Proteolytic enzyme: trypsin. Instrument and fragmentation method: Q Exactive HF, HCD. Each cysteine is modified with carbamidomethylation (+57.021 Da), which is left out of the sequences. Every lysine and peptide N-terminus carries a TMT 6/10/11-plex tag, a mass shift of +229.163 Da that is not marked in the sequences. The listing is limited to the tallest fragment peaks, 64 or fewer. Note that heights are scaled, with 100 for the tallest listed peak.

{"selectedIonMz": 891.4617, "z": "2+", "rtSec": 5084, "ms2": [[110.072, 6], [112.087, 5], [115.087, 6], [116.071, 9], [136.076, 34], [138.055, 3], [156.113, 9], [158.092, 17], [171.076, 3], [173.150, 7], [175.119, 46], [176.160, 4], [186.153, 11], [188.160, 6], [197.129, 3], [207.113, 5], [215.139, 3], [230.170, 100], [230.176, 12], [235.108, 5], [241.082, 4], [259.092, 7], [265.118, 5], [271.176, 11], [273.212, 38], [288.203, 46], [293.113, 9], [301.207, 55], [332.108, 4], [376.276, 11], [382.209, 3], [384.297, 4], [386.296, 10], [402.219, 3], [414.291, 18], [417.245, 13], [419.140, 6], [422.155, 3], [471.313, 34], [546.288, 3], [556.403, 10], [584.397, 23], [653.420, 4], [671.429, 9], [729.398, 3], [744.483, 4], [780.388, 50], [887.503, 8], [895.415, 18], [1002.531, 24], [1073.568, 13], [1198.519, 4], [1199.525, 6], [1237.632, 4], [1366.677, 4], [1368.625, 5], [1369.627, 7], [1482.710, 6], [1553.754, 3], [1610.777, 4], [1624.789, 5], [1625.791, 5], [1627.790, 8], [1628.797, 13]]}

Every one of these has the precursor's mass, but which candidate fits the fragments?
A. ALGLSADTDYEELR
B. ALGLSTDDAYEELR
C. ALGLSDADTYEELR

Selected: B, ALGLSTDDAYEELR.

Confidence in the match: confident
Ion assignments:
112.087 Imm-R-NH3
136.076 Imm-Y
158.092 y1-NH3
175.119 y1
207.113 internal-AY-CO
230.170 cleaved tag
235.108 internal-AY
241.082 internal-EE-H2O
259.092 internal-EE
265.118 internal-YE-CO
271.176 y2-NH3
273.212 a1
288.203 y2
293.113 internal-YE
301.207 b1
332.108 internal-TDD
386.296 a2
414.291 b2
417.245 y3
419.140 internal-STDD
422.155 internal-YEE
471.313 b3
546.288 y4
556.403 a4
584.397 b4
653.420 b5-H2O
671.429 b5
780.388 y6
887.503 b7
895.415 y7
1002.531 b8
1073.568 b9
1198.519 y10
1368.625 y12
1369.627 y12 13C